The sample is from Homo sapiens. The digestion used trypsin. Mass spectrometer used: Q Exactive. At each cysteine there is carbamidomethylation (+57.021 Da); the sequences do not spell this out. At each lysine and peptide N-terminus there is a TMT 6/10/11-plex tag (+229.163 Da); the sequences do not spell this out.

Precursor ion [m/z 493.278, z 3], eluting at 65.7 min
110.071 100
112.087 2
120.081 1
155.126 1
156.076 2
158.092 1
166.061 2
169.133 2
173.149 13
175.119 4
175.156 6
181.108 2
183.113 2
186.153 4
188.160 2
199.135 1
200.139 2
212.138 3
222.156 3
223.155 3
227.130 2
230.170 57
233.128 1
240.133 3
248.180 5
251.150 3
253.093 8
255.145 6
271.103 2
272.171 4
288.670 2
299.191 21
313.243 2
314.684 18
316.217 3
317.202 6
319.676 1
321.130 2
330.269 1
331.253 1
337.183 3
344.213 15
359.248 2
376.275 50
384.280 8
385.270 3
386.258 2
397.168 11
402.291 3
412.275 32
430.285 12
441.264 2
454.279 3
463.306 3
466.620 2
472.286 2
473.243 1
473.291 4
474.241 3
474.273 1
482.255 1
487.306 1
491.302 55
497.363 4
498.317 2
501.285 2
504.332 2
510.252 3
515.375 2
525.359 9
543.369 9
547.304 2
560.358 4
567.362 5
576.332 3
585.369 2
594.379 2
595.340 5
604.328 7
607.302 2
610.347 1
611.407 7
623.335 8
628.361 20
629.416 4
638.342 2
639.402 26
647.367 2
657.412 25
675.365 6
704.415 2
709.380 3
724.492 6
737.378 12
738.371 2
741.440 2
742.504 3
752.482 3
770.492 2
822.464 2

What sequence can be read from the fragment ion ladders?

The precursor at m/z 493.278, charge 3+, has a neutral mass of 1476.812 Da.

y series (read from the C-terminus; start 19.018, water plus a proton):
y1 376.275: +357.257 = K(+229.16)
y2 491.302: +115.027 = D
y3 628.361: +137.059 = H
y4 741.440: +113.079 = L/I
Last y ion to MH+: 736.38 = a gap, not read here

b ions read from the N-terminal end; the starting point is a proton (1.007):
b1 397.168: +396.161 = S(+79.97) with the terminal +229.16
b2 510.252: +113.084 = L/I
b3 623.335: +113.083 = L/I
b4 737.378: +114.043 = N

With a calculated mass of 1476.811 Da, S[Phospho]LLNIHDK is the matched peptide. Note that the steps do not separate L from I.

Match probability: 99%
Interpreted peaks: y1 376.275 | y2 491.302 | y3 628.361 | y3^2 314.684 | y4 741.440 | b1 397.168 | b2 510.252 | b3 623.335 | b4 737.378 | y1-NH3 359.248 | y2-H2O 473.291 | y2-NH3 474.273 | y3-H2O 610.347 | b2-H3PO4 412.275 | b3-H3PO4 525.359 | b4-H3PO4 639.402 | b5-H3PO4 752.482 | a2 482.255 | a3 595.340 | a4 709.380 | int IH-CO 223.155 | int IH 251.150 | int HD 253.093 | H immonium 110.071 | tag ion 230.170